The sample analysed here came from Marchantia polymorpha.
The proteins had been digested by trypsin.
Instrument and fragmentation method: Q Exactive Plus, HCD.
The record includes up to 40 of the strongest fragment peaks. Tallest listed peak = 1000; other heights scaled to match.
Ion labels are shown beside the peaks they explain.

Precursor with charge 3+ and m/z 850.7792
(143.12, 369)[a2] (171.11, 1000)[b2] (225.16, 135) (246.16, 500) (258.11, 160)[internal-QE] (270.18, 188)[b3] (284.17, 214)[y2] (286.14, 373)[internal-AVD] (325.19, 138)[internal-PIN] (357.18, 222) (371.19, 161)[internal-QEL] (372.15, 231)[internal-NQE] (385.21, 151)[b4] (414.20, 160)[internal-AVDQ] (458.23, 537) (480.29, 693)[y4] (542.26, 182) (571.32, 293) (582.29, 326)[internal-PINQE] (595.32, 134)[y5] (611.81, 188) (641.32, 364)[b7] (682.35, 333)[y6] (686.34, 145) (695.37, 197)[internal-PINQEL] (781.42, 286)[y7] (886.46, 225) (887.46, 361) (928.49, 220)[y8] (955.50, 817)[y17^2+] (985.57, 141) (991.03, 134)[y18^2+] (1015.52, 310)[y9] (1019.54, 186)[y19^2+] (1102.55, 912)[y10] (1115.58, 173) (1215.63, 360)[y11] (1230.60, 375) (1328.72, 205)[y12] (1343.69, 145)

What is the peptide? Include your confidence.
VAVDQGAPINQELISSFVSDPVHK - very strong, 99%

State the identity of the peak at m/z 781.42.
m/z 781.42 is assigned as y7, that is, the last 7 residues (VSDPVHK), charge 1+.

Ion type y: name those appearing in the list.
y2, y4, y5, y6, y7, y8, y9, y10, y11, y12, y17, y18 and y19.